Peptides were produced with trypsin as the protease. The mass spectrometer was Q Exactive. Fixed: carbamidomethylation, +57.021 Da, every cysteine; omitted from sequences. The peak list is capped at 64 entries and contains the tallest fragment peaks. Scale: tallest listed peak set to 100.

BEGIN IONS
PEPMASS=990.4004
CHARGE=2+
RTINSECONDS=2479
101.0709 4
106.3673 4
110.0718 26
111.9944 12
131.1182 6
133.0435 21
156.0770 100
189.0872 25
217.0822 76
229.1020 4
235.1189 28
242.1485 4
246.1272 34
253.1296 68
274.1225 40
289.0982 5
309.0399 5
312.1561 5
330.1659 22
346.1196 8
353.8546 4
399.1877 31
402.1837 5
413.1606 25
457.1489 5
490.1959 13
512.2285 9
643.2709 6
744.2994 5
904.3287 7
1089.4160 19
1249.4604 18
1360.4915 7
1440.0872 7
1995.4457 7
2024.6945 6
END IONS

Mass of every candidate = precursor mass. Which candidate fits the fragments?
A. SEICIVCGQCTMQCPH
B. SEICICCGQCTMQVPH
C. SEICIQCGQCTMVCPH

It's C: SEICIQCGQCTMVCPH. Count the b and y ions that match: 6 for A, 5 for B and 9 for C.

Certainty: 99%
Ion assignments: y(1) = 156.0770, b(2) = 217.0822, y(2) = 253.1296, int. IC = 274.1225, int. IC-CO = 246.1272, y(2)-H2O = 235.1189, imm(H) = 110.0718, a(2) = 189.0872, y(3) = 413.1606, b(3) = 330.1659, imm(C(cam)) = 133.0435, y(10) = 1249.4604, b(4) = 490.1959, y(4) = 512.2285, int. QCG = 346.1196, y(11)-NH3 = 1360.4915, y(5) = 643.2709, int. QC = 289.0982, int. CIQ = 402.1837, b(3)-H2O = 312.1561, int. IQ = 242.1485, imm(Q) = 101.0709